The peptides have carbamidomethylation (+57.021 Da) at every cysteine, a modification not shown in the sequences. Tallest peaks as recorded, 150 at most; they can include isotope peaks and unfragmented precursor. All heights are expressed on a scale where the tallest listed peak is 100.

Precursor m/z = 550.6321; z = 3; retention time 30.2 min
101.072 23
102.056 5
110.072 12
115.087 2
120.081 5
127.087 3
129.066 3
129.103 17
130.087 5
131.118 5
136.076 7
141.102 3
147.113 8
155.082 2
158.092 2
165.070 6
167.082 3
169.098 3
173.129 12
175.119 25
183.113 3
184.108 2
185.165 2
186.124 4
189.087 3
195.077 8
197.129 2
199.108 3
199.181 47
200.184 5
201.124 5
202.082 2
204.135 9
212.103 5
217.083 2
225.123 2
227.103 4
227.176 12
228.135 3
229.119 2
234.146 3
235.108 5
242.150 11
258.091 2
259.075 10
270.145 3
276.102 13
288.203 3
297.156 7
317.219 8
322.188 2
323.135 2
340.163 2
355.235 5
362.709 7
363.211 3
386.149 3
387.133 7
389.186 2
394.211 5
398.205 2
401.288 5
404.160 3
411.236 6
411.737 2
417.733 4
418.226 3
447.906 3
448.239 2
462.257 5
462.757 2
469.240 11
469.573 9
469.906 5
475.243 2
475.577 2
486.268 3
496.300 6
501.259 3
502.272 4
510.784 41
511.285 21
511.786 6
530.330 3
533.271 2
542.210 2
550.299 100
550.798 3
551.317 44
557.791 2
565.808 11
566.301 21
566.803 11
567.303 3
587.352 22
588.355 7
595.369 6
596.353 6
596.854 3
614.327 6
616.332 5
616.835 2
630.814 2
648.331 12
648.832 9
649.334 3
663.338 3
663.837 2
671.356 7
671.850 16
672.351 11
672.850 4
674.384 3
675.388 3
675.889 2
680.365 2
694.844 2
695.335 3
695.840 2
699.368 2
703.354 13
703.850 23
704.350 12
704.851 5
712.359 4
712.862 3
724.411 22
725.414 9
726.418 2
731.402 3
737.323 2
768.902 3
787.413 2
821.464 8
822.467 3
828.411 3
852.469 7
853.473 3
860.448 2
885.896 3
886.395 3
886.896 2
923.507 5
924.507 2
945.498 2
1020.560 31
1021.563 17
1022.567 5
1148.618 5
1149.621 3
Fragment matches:
101.072	Q immonium
102.056	E immonium
110.072	H immonium
141.102	int PA-28
158.092	y1-17
169.098	int PA
175.119	y1
199.181	a2
200.184	a2 iso1
227.176	b2
242.150	int LQ
276.102	int QM[+15.9949]
288.203	y2
297.156	int QPA
355.235	b3
362.709	y6^2
363.211	y6^2 iso1
389.186	int LQM[+15.9949]
401.288	y3
404.160	int QM[+15.9949]Q
417.733	y7-18^2
418.226	y7-17^2
462.257	y8^2
462.757	y8^2 iso1
475.243	y12^3
475.577	y12^3 iso1
502.272	b4
510.784	y9^2
511.285	y9^2 iso1
511.786	y9^2 iso2
530.330	y4
565.808	y10-18^2
566.301	y10-17^2
566.803	y10-17^2 iso1
567.303	y10-17^2 iso2
587.352	y5
588.355	y5 iso1
616.332	y11-64^2
616.835	y11-64^2 iso1
648.331	y11^2
648.832	y11^2 iso1
649.334	y11^2 iso2
680.365	y12-64^2
703.354	y12-18^2
703.850	y12-17^2
704.350	y12-17^2 iso1
704.851	y12-17^2 iso2
712.359	y12^2
712.862	y12^2 iso1
724.411	y6
725.414	y6 iso1
726.418	y6 iso2
768.902	y13^2
852.469	y7
853.473	y7 iso1
923.507	y8
924.507	y8 iso1
1020.560	y9
1021.563	y9 iso1
1022.567	y9 iso2
1148.618	y10
1149.621	y10 iso1
Peptide matches:
#1 LLQM[+15.9949]QPAQHGEIIR: near certain
Modified residues: oxidation on M4
Elemental formula: C71H120N22O21S
Precursor error: +1.5 ppm
Matched intensity: 53%
Bonds covered: 13 of 13
Protein match: AP-3 complex subunit beta-1 (Ap3b1, Q9Z1T1)
Protein positions: 469-482
Taxon: Mus musculus
Order taken from the database: none

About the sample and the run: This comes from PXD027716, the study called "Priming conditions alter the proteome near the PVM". Organism of origin: Mus musculus. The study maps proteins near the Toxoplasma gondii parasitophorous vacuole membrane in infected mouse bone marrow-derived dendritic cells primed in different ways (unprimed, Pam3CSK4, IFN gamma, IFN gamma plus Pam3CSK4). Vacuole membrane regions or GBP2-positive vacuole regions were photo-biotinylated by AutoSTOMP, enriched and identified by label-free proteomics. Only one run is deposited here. Sample details: strain: T. gondii ME49 expressing GFP and luciferase; material: bone marrow-derived dendritic cells; treatment: Toxoplasma gondii infection; time: 2 h post-infection. The protease used was trypsin. How were the spectra acquired? On Q Exactive HF, using HCD.